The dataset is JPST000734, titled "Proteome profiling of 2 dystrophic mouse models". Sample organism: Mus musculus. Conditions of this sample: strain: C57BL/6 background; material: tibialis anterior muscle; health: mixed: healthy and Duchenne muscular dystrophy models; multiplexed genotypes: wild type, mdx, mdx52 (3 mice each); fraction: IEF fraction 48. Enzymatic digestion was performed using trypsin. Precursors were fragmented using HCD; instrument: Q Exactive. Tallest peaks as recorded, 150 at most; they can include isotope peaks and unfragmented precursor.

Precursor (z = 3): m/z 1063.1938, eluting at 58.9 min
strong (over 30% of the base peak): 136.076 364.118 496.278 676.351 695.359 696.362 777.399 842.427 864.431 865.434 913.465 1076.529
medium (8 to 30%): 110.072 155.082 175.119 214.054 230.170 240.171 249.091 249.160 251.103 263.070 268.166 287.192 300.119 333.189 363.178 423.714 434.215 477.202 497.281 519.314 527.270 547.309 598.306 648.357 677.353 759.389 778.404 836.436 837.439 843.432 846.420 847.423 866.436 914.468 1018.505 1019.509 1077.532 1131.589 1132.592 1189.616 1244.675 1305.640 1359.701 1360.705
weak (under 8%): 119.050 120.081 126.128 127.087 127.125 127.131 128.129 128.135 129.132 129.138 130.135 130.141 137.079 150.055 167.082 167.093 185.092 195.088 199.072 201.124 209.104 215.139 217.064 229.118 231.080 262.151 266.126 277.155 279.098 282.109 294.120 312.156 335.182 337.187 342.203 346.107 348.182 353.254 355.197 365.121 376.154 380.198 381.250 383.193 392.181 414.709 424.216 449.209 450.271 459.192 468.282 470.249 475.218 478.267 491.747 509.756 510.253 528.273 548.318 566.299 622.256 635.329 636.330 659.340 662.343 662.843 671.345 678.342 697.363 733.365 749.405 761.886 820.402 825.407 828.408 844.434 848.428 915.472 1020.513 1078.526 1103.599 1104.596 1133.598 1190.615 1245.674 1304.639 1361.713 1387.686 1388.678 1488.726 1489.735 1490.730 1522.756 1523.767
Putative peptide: [TMT6plex]-GPYETSPGLLDYLTM[Oxidation]DIYAFPAGHASR
Confidence: 99%
Close rivals: none
Theoretical neutral mass: 3186.5535 Da; Bonds covered: 22 of 26; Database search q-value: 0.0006; Protein match: Inactive phospholipid phosphatase 7 (Plpp7, Q91WB2); Organism: Mus musculus; Residues the ladder does not order: P2-Y3, P7-G8, L13-M15
Peak identities: y1 175.119; y2 262.151; y3 333.189; y4 470.249; y5 527.270; y6 598.306; y7 695.359; y7^2 348.182; y8 842.427; y9 913.465; y10 1076.529; y11 1189.616; y12 1304.639; b1 287.192; b3 547.309; b4 676.351; b5 777.399; b6 864.431; b8 1018.505; b9 1131.589; b10 1244.675; b11 1359.701; b12 1522.756; y8-NH3 825.407; y13-CH4SO 1387.686; y14-CH4SO 1488.726; b5-H2O 759.389; b6-H2O 846.420; a3 519.314; a4 648.357; a5 749.405; a6 836.436; a9 1103.599; int PG-CO 127.087; int PG 155.082; int SP-H2O 167.082; int GH-CO 167.093; int SP 185.092; int GH 195.088; int LD-CO 201.124; int HA 209.104; int LT 215.139; int LD 229.118; int TM[Oxidation]-H2O 231.080; int TM[Oxidation] 249.091; int YL-CO 249.160; int DY-CO 251.103; int M[Oxidation]D 263.070; int AGH 266.126; int PGL 268.166; int YL 277.155; int DY 279.098; int LLD 342.203; int TM[Oxidation]D-H2O 346.107; int SPGL 355.197; int PAGH 363.178; int TM[Oxidation]D 364.118; int M[Oxidation]DI 376.154; int PGLL 381.250; int LDY 392.181; int PAGHA 434.215; int LTM[Oxidation]D 477.202; int PGLLD 496.278; int PGLLDY 659.340; imm. H 110.072; imm. F 120.081; imm. Y 136.076; whole tag 230.170; reporter ion 126.128; reporter ion 127.125; reporter ion 127.131; reporter ion 128.129; reporter ion 128.135; reporter ion 129.132; reporter ion 129.138; reporter ion 130.135; reporter ion 130.141; imm. Y isotope 137.079; int TM[Oxidation]D isotope 365.121; int PGLLD isotope 497.281; y5 isotope 528.273; b3 isotope 548.318; b4 isotope 677.353; y7 isotope 696.362; y7 2nd isotope 697.363; b5 isotope 778.404; a6 isotope 837.439; y8 isotope 843.432; y8 2nd isotope 844.434; b6-H2O isotope 847.423; b6-H2O 2nd isotope 848.428; b6 isotope 865.434; b6 2nd isotope 866.436; y9 isotope 914.468; y9 2nd isotope 915.472; b8 isotope 1019.509; b8 2nd isotope 1020.513; y10 isotope 1077.532; a9 isotope 1104.596; b9 isotope 1132.592; b9 2nd isotope 1133.598; y11 isotope 1190.615; b10 isotope 1245.674; y12 isotope 1305.640; b11 isotope 1360.705; b11 2nd isotope 1361.713; y13-CH4SO isotope 1388.678; y14-CH4SO isotope 1489.735; y14-CH4SO 2nd isotope 1490.730; b12 isotope 1523.767